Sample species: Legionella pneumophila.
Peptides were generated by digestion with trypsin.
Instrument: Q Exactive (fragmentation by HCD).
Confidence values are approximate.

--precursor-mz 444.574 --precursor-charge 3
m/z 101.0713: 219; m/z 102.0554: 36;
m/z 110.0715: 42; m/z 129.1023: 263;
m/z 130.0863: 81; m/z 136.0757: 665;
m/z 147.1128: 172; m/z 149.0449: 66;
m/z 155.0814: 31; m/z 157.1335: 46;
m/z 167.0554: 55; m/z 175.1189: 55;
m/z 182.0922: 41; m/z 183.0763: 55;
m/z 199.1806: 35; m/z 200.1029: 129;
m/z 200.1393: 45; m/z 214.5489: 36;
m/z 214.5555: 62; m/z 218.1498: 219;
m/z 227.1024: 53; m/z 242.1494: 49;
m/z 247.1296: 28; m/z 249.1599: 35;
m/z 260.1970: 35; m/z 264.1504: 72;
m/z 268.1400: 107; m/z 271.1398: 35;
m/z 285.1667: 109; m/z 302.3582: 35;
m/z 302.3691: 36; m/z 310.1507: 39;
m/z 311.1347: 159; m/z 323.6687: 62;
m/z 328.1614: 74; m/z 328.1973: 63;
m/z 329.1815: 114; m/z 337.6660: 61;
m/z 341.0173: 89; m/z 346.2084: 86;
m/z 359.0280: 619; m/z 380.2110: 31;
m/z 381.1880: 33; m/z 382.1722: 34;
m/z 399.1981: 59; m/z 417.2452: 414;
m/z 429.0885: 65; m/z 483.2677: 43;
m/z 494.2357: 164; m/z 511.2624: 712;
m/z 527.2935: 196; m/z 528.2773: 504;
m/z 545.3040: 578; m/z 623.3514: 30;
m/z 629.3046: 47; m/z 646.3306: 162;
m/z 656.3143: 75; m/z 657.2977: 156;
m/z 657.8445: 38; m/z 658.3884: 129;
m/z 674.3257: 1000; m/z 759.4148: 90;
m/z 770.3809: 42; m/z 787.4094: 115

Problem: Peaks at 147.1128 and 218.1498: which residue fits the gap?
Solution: Observed 71.0370, residue mass 71.0371, matched to alanine (A).

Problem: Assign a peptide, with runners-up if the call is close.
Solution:
#1 QRPEYIQAQAK, probability 99%

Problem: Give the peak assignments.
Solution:
674.3257,b5
511.2624,b4
136.0757,immonium Y
545.3040,y5
528.2773,y5-NH3
417.2452,y4
129.1023,y1-H2O
218.1498,y2
101.0713,a1
147.1128,y1
494.2357,b4-NH3
646.3306,a5
657.2977,b5-NH3
658.3884,y6
200.1029,internal-QA
787.4094,b6
329.1815,y3-NH3
285.1667,b2
268.1400,b2-NH3
759.4148,a6
346.2084,y3
130.0863,y1-NH3
656.3143,b5-H2O
328.1614,internal-QAQ
328.1973,y3-H2O
337.6660,b5(2+)
399.1981,internal-QAQA
227.1024,internal-PE
242.1494,internal-IQ
200.1393,y2-H2O
483.2677,a4
770.3809,b6-NH3
102.0554,immonium E
271.1398,internal-AQA
247.1296,b4-H2O(2+)

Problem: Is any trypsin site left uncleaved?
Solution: It has none.

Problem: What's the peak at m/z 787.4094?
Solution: Peak m/z 787.4094 -> b6: the first 6 residues (QRPEYI), charge 1+.

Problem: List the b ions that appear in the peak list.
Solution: b2, b4, b5 and b6.